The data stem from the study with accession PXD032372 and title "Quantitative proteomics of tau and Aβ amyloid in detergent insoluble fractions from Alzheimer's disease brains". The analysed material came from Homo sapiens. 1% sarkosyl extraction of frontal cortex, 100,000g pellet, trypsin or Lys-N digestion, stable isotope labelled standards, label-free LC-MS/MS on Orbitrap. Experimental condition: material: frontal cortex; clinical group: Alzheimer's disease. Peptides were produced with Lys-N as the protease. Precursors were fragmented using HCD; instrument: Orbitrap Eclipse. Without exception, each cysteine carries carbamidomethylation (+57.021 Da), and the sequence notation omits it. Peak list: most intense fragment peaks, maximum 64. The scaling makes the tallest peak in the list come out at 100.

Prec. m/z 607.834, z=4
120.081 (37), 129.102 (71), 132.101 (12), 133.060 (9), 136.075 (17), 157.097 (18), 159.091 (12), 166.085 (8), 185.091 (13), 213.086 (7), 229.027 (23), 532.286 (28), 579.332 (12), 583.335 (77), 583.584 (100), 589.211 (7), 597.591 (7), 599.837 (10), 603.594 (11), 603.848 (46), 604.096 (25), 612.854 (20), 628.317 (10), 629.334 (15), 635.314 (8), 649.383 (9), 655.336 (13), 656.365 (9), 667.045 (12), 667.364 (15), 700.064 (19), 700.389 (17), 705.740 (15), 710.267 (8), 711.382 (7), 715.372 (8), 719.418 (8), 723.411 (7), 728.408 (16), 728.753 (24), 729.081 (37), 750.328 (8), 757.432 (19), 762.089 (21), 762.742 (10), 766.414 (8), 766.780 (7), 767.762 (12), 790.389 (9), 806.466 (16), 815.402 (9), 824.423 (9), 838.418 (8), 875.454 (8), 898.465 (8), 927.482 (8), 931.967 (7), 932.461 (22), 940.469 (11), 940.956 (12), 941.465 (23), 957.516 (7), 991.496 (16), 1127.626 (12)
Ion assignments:
532.286 → y4+
612.854 → y11++
656.365 → y12++ +S
629.334 → b5+
728.408 → b6+ +V
875.454 → b7+ +M[+15.9949]
603.848 → y11-H2O++
120.081 → b2-H2O++
711.382 → b6-NH3+
136.075 → imm Y
What it could be:
* KQICVVM[+15.9949]LESPPKGVTIPYRP, probability 90%
Calculated monoisotopic mass: 2427.3018 Da; Bonds covered: 6 of 20; Neutral mass: 2427.307 Da; Residues the ladder does not order: K1-V5, L8-E9, P11-I17, P18-P21